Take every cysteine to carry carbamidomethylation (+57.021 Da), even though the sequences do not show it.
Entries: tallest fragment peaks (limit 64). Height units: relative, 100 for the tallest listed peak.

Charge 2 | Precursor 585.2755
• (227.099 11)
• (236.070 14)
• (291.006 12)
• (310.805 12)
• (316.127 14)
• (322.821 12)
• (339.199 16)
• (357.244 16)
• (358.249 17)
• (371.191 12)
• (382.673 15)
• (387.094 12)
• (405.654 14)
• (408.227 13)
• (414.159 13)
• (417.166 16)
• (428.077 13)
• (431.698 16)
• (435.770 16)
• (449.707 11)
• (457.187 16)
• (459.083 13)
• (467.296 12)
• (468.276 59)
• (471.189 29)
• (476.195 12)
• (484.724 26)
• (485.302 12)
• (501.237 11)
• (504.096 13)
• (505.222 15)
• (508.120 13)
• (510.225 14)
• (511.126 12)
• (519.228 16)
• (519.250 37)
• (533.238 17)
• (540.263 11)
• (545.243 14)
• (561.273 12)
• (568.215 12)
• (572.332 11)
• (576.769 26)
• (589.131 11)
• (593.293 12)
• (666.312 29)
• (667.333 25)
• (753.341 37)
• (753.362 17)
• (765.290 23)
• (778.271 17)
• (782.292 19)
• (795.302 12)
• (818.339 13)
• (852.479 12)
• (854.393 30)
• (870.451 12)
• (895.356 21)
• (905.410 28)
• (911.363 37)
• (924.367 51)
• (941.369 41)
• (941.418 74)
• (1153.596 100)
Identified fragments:
  519.250 y4
  666.312 y5
  753.362 y6
  854.393 y7
  941.418 y8
  501.237 y4-18
  576.769 p-17(2+)
Proposed peptide: DLSTSFQESR
ID confidence: almost certain
Monoisotopic mass: 1168.5360 Da; Explained intensity: 17%; Bonds covered: 5 of 9; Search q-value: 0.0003; From protein: Inactive serine protease PAMR1 (PAMR1, Q5E9P5); Protein's organism: Bos taurus; Neutral mass: 1168.536 Da

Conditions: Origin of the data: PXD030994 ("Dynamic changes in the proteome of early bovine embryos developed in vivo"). The sample material stems from Bos taurus. Recorded for this sample: strain: Holstein (donor dams); material: pooled embryos; setting: developed in vivo; time: 8-12 cell stage. Digested with trypsin. The instrument used was timsTOF Pro.